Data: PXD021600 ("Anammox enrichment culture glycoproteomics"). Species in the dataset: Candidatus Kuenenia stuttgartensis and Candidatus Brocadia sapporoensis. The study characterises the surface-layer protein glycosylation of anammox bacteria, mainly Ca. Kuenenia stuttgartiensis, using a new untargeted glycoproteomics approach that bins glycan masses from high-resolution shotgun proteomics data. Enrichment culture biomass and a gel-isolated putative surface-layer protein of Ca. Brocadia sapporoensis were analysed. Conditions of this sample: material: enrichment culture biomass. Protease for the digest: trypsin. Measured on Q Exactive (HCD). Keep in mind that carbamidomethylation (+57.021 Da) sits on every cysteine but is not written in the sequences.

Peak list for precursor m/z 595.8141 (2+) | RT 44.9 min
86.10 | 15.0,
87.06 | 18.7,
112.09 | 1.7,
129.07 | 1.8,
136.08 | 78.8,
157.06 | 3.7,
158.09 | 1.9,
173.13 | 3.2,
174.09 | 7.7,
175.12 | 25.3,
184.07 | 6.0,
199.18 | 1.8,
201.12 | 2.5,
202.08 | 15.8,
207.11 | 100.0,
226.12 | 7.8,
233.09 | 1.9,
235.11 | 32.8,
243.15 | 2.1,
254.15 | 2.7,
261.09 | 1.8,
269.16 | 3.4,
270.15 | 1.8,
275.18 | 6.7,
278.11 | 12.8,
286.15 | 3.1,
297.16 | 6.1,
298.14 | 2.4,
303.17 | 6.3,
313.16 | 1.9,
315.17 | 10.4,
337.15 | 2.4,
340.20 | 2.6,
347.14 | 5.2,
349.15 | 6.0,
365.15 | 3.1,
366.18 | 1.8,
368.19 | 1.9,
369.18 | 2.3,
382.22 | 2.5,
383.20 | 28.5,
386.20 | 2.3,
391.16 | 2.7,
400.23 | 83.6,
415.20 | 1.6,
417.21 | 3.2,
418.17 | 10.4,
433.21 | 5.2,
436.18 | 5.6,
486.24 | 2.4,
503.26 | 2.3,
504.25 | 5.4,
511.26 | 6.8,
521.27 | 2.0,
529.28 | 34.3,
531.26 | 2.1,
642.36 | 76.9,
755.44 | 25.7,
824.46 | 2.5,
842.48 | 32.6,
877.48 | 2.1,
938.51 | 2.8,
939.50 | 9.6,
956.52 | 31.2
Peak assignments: {"immonium L/I": 86.10, "immonium N": 87.06, "immonium R-NH3": 112.09, "immonium Y": 136.08, "y1-NH3": 158.09, "int SL-CO": 173.13, "int NS-CO": 174.09, "y1": 175.12, "int NS-H2O": 184.07, "int SL": 201.12, "int NS": 202.08, "a2": 207.11, "int PQ": 226.12, "b2": 235.11, "int YN": 278.11, "y2-NH3": 286.15, "int NSL-H2O": 297.16, "int NSL": 315.17, "int YNS-H2O": 347.14, "b3": 349.15, "int YNS": 365.15, "y3-H2O": 382.22, "y3-NH3": 383.20, "y3": 400.23, "b4-H2O": 418.17, "b4": 436.18, "y4-H2O": 511.26, "y4": 529.28, "y5": 642.36, "y6": 755.44, "y7-H2O": 824.46, "y7": 842.48, "y8-H2O": 938.51, "y8-NH3": 939.50, "y8": 956.52}
Likeliest peptide: AYNSLLEPQR (99%)
Mods: none
Precursor error: +3.8 ppm
Bonds covered: 7 of 9
Protein: Hydrazine synthase subunit alpha (kuste2861, Q1Q0T2)
Protein positions: 715-724
Order taken from the database: A1-Y2, P8-Q9